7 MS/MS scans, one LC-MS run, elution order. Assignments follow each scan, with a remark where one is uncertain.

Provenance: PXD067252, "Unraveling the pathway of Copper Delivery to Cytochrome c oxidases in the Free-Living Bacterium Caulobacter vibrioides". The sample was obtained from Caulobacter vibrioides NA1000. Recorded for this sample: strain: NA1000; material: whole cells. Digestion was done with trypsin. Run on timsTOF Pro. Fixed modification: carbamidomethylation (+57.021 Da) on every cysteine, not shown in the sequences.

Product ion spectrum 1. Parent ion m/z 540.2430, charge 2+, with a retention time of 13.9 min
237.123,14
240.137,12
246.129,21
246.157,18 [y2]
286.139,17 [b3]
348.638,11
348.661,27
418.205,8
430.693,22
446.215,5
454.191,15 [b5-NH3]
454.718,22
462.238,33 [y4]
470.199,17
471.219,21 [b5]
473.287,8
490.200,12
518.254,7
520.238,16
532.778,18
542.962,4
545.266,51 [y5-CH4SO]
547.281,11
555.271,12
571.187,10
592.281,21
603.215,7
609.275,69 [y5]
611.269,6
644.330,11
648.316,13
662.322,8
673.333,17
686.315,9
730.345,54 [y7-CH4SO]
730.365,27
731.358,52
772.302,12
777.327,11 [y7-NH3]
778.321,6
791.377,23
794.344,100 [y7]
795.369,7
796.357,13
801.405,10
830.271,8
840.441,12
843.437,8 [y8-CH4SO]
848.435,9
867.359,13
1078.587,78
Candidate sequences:
- GDIGQM[+15.9949]TDAR	0.90
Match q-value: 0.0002
Order not fixed by the main ion series: G1-I3, G4-Q5, T7-D8, A9-R10

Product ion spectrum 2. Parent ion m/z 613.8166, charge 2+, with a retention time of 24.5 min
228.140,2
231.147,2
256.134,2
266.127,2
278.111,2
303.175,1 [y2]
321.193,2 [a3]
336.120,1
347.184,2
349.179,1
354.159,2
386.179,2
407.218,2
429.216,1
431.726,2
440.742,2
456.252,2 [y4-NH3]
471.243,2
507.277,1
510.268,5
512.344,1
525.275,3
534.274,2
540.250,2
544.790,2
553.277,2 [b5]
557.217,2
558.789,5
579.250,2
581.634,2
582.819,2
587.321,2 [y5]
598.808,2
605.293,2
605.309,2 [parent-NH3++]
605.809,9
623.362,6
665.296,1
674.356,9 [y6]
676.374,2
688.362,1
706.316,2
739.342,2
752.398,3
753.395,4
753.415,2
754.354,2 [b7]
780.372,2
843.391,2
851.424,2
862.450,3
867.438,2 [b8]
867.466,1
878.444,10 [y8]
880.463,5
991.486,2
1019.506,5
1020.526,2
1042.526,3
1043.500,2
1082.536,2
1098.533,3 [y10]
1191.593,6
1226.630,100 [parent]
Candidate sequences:
- KGYGFSNLGQR	0.90
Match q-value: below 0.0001
Order not fixed by the main ion series: G2-Y3, G4-F5, Q10-R11

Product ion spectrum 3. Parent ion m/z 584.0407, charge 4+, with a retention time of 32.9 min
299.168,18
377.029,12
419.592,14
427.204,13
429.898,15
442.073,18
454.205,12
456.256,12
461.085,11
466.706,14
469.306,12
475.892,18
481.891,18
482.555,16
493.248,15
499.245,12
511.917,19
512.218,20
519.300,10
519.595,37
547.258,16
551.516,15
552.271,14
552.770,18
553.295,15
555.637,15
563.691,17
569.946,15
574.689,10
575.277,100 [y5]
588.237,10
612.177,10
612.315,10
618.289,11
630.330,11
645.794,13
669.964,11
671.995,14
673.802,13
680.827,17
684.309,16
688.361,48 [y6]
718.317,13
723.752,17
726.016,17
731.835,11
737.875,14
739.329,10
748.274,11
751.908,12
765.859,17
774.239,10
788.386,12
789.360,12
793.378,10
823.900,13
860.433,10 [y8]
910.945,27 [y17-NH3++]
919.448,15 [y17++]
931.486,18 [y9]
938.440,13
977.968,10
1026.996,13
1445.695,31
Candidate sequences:
- LPAVDPSRDHQADATALDDLGR	0.60

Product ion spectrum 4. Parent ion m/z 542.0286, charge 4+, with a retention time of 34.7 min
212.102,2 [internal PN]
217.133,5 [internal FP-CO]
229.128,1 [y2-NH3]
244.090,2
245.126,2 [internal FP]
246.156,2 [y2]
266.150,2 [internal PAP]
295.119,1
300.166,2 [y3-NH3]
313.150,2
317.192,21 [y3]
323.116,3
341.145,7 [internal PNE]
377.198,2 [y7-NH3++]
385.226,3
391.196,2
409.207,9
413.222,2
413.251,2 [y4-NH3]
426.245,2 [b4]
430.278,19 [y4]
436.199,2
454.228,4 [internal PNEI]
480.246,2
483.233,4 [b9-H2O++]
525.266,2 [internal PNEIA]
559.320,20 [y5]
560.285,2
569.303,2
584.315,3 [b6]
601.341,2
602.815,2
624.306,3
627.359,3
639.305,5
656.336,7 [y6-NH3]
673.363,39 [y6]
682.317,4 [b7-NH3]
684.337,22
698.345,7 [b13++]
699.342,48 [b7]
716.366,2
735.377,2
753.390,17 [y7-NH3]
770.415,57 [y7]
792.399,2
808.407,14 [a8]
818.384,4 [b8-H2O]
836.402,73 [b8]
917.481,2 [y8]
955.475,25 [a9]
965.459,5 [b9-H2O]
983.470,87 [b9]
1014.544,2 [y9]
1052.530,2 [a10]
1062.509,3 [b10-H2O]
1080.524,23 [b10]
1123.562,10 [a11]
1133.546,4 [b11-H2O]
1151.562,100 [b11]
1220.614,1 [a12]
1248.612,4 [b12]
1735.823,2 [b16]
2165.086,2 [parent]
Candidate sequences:
- RPATSADHFPAPFPNEIAAR	0.99
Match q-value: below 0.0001
Order not fixed by the main ion series: R1-T4, S5-A6, A19-R20

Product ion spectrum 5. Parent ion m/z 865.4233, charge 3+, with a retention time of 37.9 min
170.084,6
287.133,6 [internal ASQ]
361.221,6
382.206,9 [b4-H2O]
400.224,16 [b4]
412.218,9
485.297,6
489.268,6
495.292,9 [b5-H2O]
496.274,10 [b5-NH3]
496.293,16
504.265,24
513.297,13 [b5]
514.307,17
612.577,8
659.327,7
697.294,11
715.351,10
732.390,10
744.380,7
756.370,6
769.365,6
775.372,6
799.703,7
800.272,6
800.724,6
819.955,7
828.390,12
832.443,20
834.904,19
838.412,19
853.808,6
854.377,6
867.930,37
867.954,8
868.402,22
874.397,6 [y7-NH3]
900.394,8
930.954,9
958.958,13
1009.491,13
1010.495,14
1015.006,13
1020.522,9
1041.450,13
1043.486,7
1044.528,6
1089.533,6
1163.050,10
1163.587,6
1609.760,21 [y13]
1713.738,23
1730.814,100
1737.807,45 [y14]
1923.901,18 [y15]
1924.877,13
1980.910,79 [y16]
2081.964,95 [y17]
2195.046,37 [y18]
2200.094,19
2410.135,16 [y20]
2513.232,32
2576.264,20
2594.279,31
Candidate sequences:
- LASQLTGWQIDIM[+15.9949]TESQESERR	0.90
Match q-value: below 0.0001
Order not fixed by the main ion series: L1-A2, S3-Q4, I10-R22

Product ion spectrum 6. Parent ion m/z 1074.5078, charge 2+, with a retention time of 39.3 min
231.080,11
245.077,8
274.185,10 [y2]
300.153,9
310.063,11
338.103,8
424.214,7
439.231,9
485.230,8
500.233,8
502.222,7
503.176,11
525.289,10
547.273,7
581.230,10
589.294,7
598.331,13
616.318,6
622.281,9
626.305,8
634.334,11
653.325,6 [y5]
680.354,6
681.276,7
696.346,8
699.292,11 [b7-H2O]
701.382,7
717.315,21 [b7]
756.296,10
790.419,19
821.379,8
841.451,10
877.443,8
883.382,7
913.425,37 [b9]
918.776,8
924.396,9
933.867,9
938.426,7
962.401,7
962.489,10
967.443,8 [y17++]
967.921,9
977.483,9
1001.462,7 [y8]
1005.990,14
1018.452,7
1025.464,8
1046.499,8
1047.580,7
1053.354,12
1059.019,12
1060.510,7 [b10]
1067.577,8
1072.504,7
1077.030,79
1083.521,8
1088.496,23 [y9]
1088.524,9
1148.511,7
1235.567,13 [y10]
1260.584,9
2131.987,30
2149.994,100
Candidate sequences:
- ITGTNDDPVFSSFNTYDVR	0.90
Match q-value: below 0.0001
Order not fixed by the main ion series: I1-T2, G3-D7, P8-V9, S12-N14, T15-D17, V18-R19

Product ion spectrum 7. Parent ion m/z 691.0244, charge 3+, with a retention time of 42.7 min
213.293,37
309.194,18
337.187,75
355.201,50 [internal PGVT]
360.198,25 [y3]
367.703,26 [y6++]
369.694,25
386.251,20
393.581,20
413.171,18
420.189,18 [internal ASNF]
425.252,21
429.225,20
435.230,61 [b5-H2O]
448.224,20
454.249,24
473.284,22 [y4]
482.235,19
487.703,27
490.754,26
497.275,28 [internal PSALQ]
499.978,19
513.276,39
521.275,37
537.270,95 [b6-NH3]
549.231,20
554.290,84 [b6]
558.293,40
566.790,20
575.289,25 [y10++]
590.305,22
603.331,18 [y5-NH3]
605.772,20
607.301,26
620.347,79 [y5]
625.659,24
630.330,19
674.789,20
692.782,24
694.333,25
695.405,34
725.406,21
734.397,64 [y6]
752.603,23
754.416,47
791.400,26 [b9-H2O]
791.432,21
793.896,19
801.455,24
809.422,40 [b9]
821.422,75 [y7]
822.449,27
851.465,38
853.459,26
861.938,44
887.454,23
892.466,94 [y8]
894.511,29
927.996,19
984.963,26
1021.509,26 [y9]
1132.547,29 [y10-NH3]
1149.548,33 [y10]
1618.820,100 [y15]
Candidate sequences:
- QAPGVTPSALQEASNFLNAR	0.99
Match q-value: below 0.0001
Order not fixed by the main ion series: Q1-V5, P7-A9, N18-R20